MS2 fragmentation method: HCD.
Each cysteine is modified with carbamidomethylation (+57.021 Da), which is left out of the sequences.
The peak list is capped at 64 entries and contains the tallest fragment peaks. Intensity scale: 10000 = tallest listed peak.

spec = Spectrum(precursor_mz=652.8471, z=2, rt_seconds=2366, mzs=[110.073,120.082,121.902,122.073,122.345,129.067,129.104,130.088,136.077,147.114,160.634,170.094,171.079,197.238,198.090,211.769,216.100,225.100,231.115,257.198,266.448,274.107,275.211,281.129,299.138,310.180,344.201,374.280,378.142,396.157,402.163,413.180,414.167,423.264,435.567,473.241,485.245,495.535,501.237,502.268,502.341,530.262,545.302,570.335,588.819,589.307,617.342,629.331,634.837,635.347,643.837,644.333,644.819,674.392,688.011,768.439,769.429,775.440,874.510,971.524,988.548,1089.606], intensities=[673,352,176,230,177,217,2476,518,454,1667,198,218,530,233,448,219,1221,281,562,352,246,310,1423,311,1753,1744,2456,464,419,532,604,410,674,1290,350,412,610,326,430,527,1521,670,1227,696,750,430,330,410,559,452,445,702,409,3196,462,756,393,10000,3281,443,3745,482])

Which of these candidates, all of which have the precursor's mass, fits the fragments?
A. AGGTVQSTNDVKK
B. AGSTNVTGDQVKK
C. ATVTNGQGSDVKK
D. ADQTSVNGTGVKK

Answer: B

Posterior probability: 0.99
Fragment matches: {"147.114": "y1", "275.211": "y2", "374.280": "y3", "502.341": "y4", "674.392": "y6", "775.440": "y7", "874.510": "y8", "988.548": "y9", "1089.606": "y10", "545.302": "y10^2+", "588.819": "y11^2+", "129.067": "b2", "216.100": "b3", "530.262": "b6", "129.104": "y1-18", "130.088": "y1-17", "257.198": "y2-18", "971.524": "y9-17", "198.090": "b3-18", "299.138": "b4-18", "413.180": "b5-18", "414.167": "b5-17", "502.268": "a6", "643.837": "parent-18^2+", "644.333": "parent-17^2+", "274.107": "int TGD", "402.163": "int TGDQ"}